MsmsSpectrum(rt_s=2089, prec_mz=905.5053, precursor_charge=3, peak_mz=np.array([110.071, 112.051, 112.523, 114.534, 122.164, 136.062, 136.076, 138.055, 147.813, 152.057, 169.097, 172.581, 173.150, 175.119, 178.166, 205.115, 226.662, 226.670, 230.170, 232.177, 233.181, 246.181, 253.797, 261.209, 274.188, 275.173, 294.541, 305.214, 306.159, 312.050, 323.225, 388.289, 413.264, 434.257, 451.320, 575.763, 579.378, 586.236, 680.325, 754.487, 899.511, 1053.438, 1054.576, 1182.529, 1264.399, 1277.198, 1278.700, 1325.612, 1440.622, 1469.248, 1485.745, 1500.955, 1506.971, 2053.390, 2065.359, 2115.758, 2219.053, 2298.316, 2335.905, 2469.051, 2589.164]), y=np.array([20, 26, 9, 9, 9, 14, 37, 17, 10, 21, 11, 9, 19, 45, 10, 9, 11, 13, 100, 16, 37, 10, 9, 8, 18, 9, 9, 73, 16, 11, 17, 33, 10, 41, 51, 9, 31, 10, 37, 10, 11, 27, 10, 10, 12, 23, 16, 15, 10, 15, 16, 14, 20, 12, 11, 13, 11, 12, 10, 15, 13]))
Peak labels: y1 +K(+304.21) 451.320, y2 +Q 579.378, b1 +(+304.21)-E 434.257, b3 +MD 680.325, b6 +EED 1053.438, b7 +K(+304.21) 1485.745, p-18^3+ 899.511, tag ion 305.214
ID: (+304.21)-EMDEEDK(+304.21)AFK(+304.21)QK(+304.21) - high
Calculated monoisotopic mass: 2713.5103 Da
Explained intensity: 25%
Source protein: Translation machinery-associated protein 7 (TMA7, Q9Y2S6)
Location: 21-32
Protein's organism: Homo sapiens
Observed mass: 2713.494 Da
Order taken from the database: M2-D3, E4-D6, A8-K10

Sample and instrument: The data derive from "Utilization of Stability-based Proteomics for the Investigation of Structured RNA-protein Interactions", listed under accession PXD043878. The sample was taken from Homo sapiens. Experimental condition: strain: LNCaP; material: nuclear lysate. Cleaved with trypsin. Instrument: Orbitrap Exploris 480, HCD.